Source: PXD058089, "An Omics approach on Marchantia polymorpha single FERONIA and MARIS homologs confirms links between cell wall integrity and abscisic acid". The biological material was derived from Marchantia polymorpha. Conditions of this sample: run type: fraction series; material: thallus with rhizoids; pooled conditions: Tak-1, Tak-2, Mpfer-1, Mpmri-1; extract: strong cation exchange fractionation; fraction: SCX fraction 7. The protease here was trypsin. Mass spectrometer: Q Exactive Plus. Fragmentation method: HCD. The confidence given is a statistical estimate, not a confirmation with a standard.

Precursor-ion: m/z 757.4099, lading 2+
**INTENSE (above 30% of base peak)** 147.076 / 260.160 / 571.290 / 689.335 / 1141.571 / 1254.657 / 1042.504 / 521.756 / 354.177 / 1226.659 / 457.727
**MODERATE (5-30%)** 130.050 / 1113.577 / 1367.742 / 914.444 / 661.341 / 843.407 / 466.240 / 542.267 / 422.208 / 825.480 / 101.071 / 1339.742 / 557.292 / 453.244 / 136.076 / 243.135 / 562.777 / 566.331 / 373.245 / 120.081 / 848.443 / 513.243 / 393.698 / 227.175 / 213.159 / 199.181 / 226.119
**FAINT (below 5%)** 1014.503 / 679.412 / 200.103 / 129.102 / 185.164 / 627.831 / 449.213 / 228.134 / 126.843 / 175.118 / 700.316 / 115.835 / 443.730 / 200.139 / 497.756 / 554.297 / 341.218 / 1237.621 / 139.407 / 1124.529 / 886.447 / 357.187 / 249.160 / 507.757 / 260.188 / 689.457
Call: RAEANFPGAQVILQ
Probability correct: 0.99
Modified residues: none
Molecular formula: C67H108N20O20
Calculated monoisotopic mass: 1512.8049 Da
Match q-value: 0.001
Protein: Aminomethyltransferase, mitochondrial (AXG93_1474s1190, A0A176WBQ4)
Protein positions: 729-742
Organism: Marchantia polymorpha
Neutral mass: 1512.805 Da
Peak annotations: 101.071 = imm(Q) | 120.081 = imm(F) | 130.050 = y1-17 | 147.076 = y1 | 185.164 = internal-VI-28 | 199.181 = internal-IL-28 | 200.103 = internal-AQ | 200.139 = internal-QV-28 | 213.159 = internal-VI | 226.119 = internal-PGA | 227.175 = internal-IL | 228.134 = internal-QV | 243.135 = y2-17 | 260.160 = y2 | 341.218 = internal-QVI | 354.177 = internal-PGAQ | 357.187 = b3 | 373.245 = y3 | 393.698 = b7^2 | 422.208 = b8^2 | 449.213 = b9-17^2 | 453.244 = internal-PGAQV | 457.727 = b9^2 | 513.243 = b10-17^2 | 521.756 = b10^2 | 542.267 = b5 | 562.777 = b11-17^2 | 566.331 = internal-PGAQVI | 571.290 = b11^2 | 627.831 = b12^2 | 661.341 = a6 | 689.335 = b6 | 825.480 = y8 | 843.407 = b8 | 886.447 = a9 | 914.444 = b9 | 1014.503 = a10 | 1042.504 = b10 | 1113.577 = a11 | 1141.571 = b11 | 1226.659 = a12 | 1237.621 = b12-17 | 1254.657 = b12 | 1339.742 = a13 | 1367.742 = b13